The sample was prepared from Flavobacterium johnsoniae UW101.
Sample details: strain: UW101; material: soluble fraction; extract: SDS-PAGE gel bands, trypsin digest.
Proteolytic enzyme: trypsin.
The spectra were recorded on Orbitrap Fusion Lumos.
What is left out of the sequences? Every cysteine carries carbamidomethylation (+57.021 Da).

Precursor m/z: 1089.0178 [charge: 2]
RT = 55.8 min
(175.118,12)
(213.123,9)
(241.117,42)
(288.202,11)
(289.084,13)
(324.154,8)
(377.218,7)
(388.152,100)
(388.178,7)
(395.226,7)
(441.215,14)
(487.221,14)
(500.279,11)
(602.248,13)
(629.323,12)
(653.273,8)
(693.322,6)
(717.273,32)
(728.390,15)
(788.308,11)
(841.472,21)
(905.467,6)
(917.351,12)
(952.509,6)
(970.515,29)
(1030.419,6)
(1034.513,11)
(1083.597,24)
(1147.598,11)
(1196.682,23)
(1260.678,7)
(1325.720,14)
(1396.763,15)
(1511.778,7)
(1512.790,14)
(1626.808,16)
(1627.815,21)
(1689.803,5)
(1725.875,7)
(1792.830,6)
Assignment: (+42.01)-VDMVDDAELLELVEM(+15.99)EIR
Assignment confidence: 90%
Other possibilities: n/a
Formula: C92H153N21O35S2
Calculated monoisotopic mass: 2176.0279 Da
Intensity explained: 74%
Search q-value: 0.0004
Source protein: Elongation factor Tu (tuf, A5FIJ9)
Position in protein: 138-155
Taxon: Flavobacterium johnsoniae
Neutral mass: 2176.021 Da
Order not fixed by the main ion series: V1-M3, L12-V13, E14-E16
Annotation:
(175.118,12) y1
(213.123,9) none
(241.117,42) none
(288.202,11) y2
(289.084,13) none
(324.154,8) none
(377.218,7) none
(388.152,100) b3
(388.178,7) none
(395.226,7) none
(441.215,14) none
(487.221,14) b4
(500.279,11) y4-CH4SO
(602.248,13) b5
(629.323,12) y5-CH4SO
(653.273,8) none
(693.322,6) y5
(717.273,32) b6
(728.390,15) y6-CH4SO
(788.308,11) b7
(841.472,21) y7-CH4SO
(905.467,6) y7
(917.351,12) b8
(952.509,6) none
(970.515,29) y8-CH4SO
(1030.419,6) none
(1034.513,11) y8
(1083.597,24) y9-CH4SO
(1147.598,11) y9
(1196.682,23) y10-CH4SO
(1260.678,7) y10
(1325.720,14) y11-CH4SO
(1396.763,15) y12-CH4SO
(1511.778,7) none
(1512.790,14) none
(1626.808,16) y14-CH4SO
(1627.815,21) y14-CH4SO M+1
(1689.803,5) none
(1725.875,7) y15-CH4SO
(1792.830,6) none